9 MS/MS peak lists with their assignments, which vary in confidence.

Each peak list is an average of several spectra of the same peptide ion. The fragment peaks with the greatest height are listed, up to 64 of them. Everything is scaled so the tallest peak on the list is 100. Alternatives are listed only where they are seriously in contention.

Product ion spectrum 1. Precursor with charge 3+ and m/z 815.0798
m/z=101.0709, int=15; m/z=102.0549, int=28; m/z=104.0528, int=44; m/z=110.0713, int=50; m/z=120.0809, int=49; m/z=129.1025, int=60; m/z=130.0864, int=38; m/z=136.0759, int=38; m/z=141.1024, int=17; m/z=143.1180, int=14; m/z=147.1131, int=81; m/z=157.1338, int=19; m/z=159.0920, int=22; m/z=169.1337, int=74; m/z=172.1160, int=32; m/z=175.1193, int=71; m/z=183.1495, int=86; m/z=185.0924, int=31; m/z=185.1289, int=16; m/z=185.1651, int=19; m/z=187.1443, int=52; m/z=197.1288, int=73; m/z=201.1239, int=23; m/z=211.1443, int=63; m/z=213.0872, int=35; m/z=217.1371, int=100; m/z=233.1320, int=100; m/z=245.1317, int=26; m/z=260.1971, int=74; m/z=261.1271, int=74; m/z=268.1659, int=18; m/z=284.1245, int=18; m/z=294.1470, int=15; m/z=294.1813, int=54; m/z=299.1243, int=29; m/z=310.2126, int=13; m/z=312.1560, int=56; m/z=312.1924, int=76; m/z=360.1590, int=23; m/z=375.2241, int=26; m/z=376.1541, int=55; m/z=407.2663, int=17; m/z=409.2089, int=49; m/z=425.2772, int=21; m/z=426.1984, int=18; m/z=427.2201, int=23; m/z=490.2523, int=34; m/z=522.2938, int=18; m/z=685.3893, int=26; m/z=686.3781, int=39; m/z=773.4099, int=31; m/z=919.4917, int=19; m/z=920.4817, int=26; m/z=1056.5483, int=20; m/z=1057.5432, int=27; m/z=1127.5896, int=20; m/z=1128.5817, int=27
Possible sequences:
  M(+15.99)LDPLTIVDMAVAHFSPVN(+0.98)DLK (65%)
  MLDPLTIVDM(+15.99)AVAHFSPVN(+0.98)DLK (35%)
Annotation under the best match:
147.1131,y(1)
260.1971,y(2)
375.2241,y(3)
490.2523,y(4)
686.3781,y(6)
773.4099,y(7)
920.4817,y(8)
1057.5432,y(9)
1128.5817,y(10)
261.1271,b(2)
376.1541,b(3)
129.1025,y(1)-H2O
130.0864,y(1)-NH3
197.1288,b(2)-CH4SO
312.1560,b(3)-CH4SO
409.2089,b(4)-CH4SO
522.2938,b(5)-CH4SO
233.1320,a(2)
294.1813,internal-PLT-H2O
312.1924,internal-PLT
425.2772,internal-PLTI
427.2201,internal-DPLT
104.0528,M immonium
110.0713,H immonium
120.0809,F immonium

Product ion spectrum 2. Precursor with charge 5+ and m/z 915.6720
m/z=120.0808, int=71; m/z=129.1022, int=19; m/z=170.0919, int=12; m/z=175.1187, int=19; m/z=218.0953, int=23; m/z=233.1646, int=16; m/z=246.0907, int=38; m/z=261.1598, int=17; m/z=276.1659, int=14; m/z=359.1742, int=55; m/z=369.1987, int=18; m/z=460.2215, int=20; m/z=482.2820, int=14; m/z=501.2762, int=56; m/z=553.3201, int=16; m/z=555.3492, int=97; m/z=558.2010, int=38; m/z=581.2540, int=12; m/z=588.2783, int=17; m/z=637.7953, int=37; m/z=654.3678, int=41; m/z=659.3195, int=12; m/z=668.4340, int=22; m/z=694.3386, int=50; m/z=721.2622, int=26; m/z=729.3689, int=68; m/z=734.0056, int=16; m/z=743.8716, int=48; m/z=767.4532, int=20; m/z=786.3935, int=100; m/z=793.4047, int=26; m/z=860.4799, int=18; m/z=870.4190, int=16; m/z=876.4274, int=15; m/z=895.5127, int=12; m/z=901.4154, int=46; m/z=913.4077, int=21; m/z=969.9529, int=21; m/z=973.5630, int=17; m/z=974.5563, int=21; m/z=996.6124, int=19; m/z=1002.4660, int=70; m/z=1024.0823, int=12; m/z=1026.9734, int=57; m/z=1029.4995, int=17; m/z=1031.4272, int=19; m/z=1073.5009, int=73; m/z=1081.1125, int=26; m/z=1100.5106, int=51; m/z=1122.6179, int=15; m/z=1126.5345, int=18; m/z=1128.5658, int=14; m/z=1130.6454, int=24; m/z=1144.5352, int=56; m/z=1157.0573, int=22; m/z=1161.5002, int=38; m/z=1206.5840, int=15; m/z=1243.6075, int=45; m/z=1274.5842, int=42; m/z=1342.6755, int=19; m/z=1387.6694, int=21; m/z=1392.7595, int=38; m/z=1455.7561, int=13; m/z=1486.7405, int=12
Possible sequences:
  M(+15.99)DGN(+0.98)KQEAALGAGAAHSEALN(+0.98)FIVNTILAQKPELSAQLTAIGHR (50%)
  M(+15.99)DGNKQEAALGAGAAHSEALN(+0.98)FIVN(+0.98)TILAQKPELSAQLTAIGHR (35%)
  another sequence or form (15%)
Annotation under the best match:
175.1187,y(1)
369.1987,y(3)
482.2820,y(4)
553.3201,y(5)
654.3678,y(6)
767.4532,y(7)
895.5127,y(8)
1392.7595,y(13)
860.4799,y(16)++
973.5630,y(18)++
1024.0823,y(19)++
1081.1125,y(20)++
1130.6454,y(21)++
120.0808,F immonium

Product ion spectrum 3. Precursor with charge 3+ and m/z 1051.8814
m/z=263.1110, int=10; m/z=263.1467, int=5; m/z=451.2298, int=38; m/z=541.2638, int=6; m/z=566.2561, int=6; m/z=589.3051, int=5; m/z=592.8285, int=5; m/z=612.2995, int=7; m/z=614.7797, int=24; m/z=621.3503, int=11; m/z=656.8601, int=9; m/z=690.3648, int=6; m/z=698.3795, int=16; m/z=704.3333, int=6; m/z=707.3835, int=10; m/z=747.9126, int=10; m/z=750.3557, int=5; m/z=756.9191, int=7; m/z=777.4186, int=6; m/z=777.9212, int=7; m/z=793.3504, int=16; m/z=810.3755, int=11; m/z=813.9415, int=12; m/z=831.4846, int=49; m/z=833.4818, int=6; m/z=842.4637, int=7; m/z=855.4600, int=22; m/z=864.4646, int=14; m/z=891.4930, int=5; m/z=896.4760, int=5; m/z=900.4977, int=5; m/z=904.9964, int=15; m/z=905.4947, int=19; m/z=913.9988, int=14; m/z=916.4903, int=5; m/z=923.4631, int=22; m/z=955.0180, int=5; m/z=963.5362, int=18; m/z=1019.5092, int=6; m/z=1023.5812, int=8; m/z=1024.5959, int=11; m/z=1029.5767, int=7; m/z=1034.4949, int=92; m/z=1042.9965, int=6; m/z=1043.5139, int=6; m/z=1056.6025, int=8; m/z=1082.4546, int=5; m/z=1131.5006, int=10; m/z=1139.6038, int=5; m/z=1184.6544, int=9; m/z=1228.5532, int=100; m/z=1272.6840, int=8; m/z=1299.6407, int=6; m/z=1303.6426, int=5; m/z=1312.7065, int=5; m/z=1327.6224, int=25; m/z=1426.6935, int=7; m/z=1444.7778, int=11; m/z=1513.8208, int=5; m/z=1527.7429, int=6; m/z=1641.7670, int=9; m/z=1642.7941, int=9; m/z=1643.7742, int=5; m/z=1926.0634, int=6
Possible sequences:
  LVHRDPLPGAQQTVNTAVPPSLSAHC(+57.02)LKM(+15.99) (85%)
  another sequence or form (15%)
Calculated monoisotopic mass: 3152.6223 Da; Order not fixed by the main ion series: L1-D5, P6-L7, P8-A10, A17-A24, H25-M29
Annotation:
704.3333,y(5)
1426.6935,y(13)
1527.7429,y(14)
621.3503,b(5)
831.4846,b(7)
1056.6025,b(10)
1184.6544,b(11)
592.8285,b(11)++
1312.7065,b(12)
656.8601,b(12)++
707.3835,b(13)++
756.9191,b(14)++
813.9415,b(15)++
864.4646,b(16)++
698.3795,b(13)-H2O++
747.9126,b(14)-H2O++
855.4600,b(16)-H2O++

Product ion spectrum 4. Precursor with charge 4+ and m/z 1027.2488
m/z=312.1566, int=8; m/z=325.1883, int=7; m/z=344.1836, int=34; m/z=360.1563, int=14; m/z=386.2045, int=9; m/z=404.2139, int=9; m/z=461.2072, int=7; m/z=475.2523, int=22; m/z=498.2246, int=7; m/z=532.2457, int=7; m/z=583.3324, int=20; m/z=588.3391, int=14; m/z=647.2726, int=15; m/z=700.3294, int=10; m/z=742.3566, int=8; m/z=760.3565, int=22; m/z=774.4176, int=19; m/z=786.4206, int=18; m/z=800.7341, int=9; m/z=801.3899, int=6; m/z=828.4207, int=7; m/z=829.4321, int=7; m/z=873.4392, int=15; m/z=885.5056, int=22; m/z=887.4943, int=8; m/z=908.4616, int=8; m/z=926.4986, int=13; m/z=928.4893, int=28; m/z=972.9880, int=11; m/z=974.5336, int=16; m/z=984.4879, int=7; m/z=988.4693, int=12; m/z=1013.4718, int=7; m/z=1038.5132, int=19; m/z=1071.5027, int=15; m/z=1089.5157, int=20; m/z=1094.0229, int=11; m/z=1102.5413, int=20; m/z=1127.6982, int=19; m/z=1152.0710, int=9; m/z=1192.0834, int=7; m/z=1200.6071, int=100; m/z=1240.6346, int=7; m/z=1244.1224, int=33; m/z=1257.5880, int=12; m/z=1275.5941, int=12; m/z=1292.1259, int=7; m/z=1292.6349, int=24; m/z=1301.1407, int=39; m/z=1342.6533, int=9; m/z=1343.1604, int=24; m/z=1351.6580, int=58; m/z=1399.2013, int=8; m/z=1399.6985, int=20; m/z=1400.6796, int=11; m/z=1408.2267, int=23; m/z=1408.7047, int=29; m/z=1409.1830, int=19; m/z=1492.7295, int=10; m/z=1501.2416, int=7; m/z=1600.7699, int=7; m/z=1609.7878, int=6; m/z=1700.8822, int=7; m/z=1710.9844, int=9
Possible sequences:
  MLDTADLLDTW(+15.99)LTNSPVQMEDEQREALSLWLAEQK (99%)
Calculated monoisotopic mass: 4104.9660 Da; Order not fixed by the main ion series: M1-D3, W11-L12, E22-L27, E33-K35
Annotation:
404.2139,y(3)
475.2523,y(4)
588.3391,y(5)
774.4176,y(6)
887.4943,y(7)
974.5336,y(8)
1700.8822,y(14)
908.4616,y(15)++
972.9880,y(16)++
1038.5132,y(17)++
1102.5413,y(18)++
1152.0710,y(19)++
1200.6071,y(20)++
800.7341,y(20)+++
1244.1224,y(21)++
1301.1407,y(22)++
1351.6580,y(23)++
360.1563,b(3)
461.2072,b(4)
532.2457,b(5)
647.2726,b(6)
760.3565,b(7)
873.4392,b(8)
988.4693,b(9)
1089.5157,b(10)
386.2045,y(3)-H2O
1094.0229,y(18)-NH3++
1192.0834,y(20)-NH3++
1292.1259,y(22)-H2O++
1292.6349,y(22)-NH3++
1342.6533,y(23)-H2O++
1343.1604,y(23)-NH3++
1399.2013,y(24)-H2O++
1399.6985,y(24)-NH3++
1071.5027,b(10)-H2O
325.1883,internal-PVQ

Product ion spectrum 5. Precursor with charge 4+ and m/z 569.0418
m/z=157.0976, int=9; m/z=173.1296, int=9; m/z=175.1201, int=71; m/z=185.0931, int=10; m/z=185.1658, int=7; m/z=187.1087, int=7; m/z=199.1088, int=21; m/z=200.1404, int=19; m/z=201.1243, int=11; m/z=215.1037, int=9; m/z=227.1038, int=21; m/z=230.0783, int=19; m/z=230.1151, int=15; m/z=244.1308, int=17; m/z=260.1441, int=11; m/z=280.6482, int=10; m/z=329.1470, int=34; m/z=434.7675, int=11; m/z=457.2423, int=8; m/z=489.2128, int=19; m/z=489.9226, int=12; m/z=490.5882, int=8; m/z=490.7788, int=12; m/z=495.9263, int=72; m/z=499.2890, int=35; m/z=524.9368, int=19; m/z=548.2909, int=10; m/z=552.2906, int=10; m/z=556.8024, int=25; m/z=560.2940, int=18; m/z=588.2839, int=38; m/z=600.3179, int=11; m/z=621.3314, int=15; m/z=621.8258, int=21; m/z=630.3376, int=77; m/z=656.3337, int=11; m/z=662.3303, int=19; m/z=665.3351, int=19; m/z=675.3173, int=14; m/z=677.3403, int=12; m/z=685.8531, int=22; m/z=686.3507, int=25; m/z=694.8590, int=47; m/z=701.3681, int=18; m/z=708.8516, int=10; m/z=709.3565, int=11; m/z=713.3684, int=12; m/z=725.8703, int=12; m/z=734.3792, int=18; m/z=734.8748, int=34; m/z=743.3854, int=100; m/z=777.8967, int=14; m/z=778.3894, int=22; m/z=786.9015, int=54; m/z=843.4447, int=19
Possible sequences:
  MKNDVISPEFDENGRPLRR (99%)
Calculated monoisotopic mass: 2272.1382 Da; Order not fixed by the main ion series: M1-K2, N3-D4, N13-R18
Annotation:
175.1201,y(1)
434.7675,y(7)++
499.2890,y(8)++
556.8024,y(9)++
630.3376,y(10)++
694.8590,y(11)++
743.3854,y(12)++
495.9263,y(12)+++
786.9015,y(13)++
524.9368,y(13)+++
843.4447,y(14)++
260.1441,b(2)
489.2128,b(4)
588.2839,b(5)
701.3681,b(6)
490.7788,y(8)-NH3++
548.2909,y(9)-NH3++
621.3314,y(10)-H2O++
621.8258,y(10)-NH3++
685.8531,y(11)-H2O++
686.3507,y(11)-NH3++
734.3792,y(12)-H2O++
734.8748,y(12)-NH3++
777.8967,y(13)-H2O++
778.3894,y(13)-NH3++
560.2940,a(5)
157.0976,internal-SP-CO
173.1296,internal-IS-CO
185.0931,internal-SP
187.1087,internal-DV-CO
199.1088,internal-PE-CO
201.1243,internal-IS
215.1037,internal-DV
227.1038,internal-PE
230.0783,internal-ND
329.1470,internal-NDV
457.2423,internal-KNDV

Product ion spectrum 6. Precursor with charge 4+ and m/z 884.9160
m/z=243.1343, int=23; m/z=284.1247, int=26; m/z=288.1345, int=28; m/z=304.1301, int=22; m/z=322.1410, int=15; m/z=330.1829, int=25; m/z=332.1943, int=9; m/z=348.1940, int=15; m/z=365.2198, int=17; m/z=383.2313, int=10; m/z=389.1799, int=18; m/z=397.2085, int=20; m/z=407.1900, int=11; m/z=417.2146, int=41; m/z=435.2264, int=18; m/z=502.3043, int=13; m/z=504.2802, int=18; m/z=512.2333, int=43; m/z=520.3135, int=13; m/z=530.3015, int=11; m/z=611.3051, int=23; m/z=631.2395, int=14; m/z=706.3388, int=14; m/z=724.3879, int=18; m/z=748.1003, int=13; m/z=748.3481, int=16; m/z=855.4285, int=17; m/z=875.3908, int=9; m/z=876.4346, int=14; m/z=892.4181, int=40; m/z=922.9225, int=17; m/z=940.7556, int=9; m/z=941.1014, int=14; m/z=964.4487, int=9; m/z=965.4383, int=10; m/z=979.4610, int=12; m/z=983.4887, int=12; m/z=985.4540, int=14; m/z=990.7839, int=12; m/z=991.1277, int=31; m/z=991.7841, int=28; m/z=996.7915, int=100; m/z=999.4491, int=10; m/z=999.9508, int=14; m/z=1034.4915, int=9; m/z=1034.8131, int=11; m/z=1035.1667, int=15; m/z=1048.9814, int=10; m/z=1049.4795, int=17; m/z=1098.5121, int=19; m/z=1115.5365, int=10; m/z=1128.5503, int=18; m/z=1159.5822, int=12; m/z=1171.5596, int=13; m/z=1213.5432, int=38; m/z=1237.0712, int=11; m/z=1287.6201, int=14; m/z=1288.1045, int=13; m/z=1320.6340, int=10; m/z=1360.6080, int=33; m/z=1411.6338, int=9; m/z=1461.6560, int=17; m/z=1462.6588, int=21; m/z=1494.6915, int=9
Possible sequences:
  LSFSLPADMTDQSGKLGTQAN(+0.98)NMHVWSDATGQK (40%)
  LSFSLPADMTDQSGKLGTQANN(+0.98)MHVWSDATGQK (40%)
  another sequence or form (20%)
Annotation under the best match:
332.1943,y(3)
504.2802,y(5)
706.3388,y(7)
892.4181,y(8)
1128.5503,y(10)
1288.1045,y(24)++
941.1014,y(26)+++
1034.8131,y(29)+++
348.1940,b(3)
435.2264,b(4)
875.3908,y(8)-NH3
1171.5596,y(22)-NH3++
330.1829,b(3)-H2O
417.2146,b(4)-H2O
530.3015,b(5)-H2O
284.1247,internal-PAD
304.1301,internal-SFS-H2O
322.1410,internal-SFS
397.2085,internal-LPAD
631.2395,internal-PADMTD

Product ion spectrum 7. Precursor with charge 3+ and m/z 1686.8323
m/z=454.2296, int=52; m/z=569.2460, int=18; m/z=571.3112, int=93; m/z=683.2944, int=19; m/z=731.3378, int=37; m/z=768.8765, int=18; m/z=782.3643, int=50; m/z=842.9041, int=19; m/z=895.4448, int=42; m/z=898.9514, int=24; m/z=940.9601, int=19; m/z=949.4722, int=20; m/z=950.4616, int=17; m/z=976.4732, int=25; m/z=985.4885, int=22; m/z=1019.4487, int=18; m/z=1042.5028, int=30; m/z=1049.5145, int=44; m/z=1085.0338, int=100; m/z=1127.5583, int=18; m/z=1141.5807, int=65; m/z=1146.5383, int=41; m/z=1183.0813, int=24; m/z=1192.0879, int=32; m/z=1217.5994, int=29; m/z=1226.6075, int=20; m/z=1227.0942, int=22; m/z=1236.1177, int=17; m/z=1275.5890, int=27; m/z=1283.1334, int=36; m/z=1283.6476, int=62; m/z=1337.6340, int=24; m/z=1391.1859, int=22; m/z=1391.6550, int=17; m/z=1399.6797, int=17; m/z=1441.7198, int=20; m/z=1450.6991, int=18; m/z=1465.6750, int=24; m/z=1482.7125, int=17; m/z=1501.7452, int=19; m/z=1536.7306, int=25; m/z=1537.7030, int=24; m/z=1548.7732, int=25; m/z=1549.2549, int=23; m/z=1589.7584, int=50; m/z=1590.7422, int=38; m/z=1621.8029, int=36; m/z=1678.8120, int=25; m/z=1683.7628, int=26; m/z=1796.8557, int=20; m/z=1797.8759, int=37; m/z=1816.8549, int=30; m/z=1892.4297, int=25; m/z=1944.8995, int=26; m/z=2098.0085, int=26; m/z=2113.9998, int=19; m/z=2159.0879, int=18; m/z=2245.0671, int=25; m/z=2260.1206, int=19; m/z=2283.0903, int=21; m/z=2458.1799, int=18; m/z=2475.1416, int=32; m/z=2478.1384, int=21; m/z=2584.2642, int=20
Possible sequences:
  LSAC(+57.02)HNVLFTGHQAFLTAEALTSISQTTLQN(+0.98)LSNLEKGETC(+57.02)PNELV (65%)
  LSAC(+57.02)HNVLFTGHQAFLTAEALTSISQTTLQNLSN(+0.98)LEKGETC(+57.02)PNELV (15%)
  LSAC(+57.02)HNVLFTGHQAFLTAEALTSISQ(+0.98)TTLQNLSNLEKGETC(+57.02)PNELV (15%)
Annotation under the best match:
571.3112,y(5)
731.3378,y(6)
1146.5383,y(10)
1275.5890,y(11)
1589.7584,y(14)
569.2460,b(5)
683.2944,b(6)
782.3643,b(7)
895.4448,b(8)
1042.5028,b(9)
1337.6340,b(12)
1465.6750,b(13)
1536.7306,b(14)
768.8765,b(14)++
1683.7628,b(15)
1796.8557,b(16)
898.9514,b(16)++
949.4722,b(17)++
2098.0085,b(19)
1049.5145,b(19)++
1085.0338,b(20)++
1141.5807,b(21)++
1192.0879,b(22)++
1399.6797,b(26)++
1678.8120,b(31)++
1892.4297,b(35)++
2113.9998,b(39)++
842.9041,y(15)-H2O++
2458.1799,y(22)-H2O
940.9601,b(17)-NH3++
976.4732,b(18)-NH3++
1183.0813,b(22)-H2O++
1226.6075,b(23)-H2O++
1227.0942,b(23)-NH3++
1283.1334,b(24)-H2O++
1283.6476,b(24)-NH3++
1391.1859,b(26)-NH3++
1441.7198,b(27)-NH3++
1548.7732,b(29)-NH3++
454.2296,internal-PNEL
1549.2549,b(29)-NH3++ M+1
1590.7422,y(14) M+1
1797.8759,b(16) M+1

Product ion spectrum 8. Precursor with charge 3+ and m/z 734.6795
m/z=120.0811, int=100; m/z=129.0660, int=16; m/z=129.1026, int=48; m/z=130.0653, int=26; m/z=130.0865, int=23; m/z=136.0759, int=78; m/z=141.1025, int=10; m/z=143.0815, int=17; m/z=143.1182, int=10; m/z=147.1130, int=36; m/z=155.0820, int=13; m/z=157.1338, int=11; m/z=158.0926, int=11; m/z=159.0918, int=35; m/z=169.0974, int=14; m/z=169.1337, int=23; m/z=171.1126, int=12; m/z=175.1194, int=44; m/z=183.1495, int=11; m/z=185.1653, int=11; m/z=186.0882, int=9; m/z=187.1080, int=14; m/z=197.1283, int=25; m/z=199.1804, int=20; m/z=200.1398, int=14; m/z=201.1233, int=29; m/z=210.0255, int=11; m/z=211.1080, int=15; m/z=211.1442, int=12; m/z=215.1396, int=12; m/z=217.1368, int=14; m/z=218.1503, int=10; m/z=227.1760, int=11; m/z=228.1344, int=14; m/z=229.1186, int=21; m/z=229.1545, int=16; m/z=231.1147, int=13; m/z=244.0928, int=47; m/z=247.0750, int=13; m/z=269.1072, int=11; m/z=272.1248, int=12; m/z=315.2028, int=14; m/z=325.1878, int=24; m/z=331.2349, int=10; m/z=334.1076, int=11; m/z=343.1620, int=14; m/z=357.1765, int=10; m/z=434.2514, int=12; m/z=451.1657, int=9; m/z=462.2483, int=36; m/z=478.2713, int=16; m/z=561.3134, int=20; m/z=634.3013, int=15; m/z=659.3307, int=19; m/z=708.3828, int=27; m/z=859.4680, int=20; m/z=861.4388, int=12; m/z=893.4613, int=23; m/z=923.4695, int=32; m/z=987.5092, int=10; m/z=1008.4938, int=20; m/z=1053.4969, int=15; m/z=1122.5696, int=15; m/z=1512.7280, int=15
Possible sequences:
  MDSYVDQLQAQGGSMIM(+15.99)LAK (85%)
  MDSYVDQLQAQGGSM(+15.99)IMLAK (5%)
Calculated monoisotopic mass: 2201.0167 Da; Order not fixed by the main ion series: M1-D2, Y4-Q9, A10-Q11, G12-I16
Annotation under the best match:
147.1130,y(1)
218.1503,y(2)
331.2349,y(3)
478.2713,y(4)
923.4695,y(9)
1122.5696,y(11)
247.0750,b(2)
334.1076,b(3)
129.1026,y(1)-H2O
130.0865,y(1)-NH3
200.1398,y(2)-H2O
201.1233,y(2)-NH3
859.4680,y(9)-CH4SO
343.1620,internal-VDQ
357.1765,internal-DQL
136.0759,Y immonium

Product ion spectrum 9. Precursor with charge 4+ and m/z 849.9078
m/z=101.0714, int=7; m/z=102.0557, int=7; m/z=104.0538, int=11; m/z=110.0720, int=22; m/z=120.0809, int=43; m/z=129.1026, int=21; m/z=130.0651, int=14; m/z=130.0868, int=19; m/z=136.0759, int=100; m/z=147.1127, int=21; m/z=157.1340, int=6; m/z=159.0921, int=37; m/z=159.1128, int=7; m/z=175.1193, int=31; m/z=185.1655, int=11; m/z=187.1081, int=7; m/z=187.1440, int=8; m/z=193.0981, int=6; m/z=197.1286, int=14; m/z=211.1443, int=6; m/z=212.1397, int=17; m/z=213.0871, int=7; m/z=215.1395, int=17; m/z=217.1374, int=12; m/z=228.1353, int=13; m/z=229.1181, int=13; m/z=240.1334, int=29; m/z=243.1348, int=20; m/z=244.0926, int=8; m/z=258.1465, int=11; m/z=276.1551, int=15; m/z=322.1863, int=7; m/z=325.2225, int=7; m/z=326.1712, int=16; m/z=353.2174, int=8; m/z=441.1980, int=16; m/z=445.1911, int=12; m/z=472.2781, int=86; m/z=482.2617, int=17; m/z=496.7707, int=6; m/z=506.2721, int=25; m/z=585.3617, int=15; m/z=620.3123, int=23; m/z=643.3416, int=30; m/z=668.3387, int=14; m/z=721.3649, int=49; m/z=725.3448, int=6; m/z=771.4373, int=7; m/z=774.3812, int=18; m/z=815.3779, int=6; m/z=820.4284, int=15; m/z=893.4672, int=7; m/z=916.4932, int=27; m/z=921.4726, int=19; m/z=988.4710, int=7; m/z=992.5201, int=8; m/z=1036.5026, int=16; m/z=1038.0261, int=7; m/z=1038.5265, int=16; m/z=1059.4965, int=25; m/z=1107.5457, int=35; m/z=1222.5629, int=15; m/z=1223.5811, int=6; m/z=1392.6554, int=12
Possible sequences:
  MLN(+0.98)GSHSFLAYLGYLGGYETIADTVTN(+0.98)PAYR (90%)
Calculated monoisotopic mass: 3395.6020 Da; Order not fixed by the main ion series: M1-L9, L15-N27, P28-Y30
Annotation:
175.1193,y(1)
506.2721,y(4)
921.4726,y(17)++
988.4710,b(9)
1059.4965,b(10)
1222.5629,b(11)
668.3387,b(12)++
1392.6554,b(13)
217.1374,a(2)
228.1353,internal-LGG
102.0557,E immonium
104.0538,M immonium
110.0720,H immonium
120.0809,F immonium
136.0759,Y immonium
1223.5811,b(11) M+1

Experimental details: The sample was taken from Escherichia coli. Ions fragmented via HCD.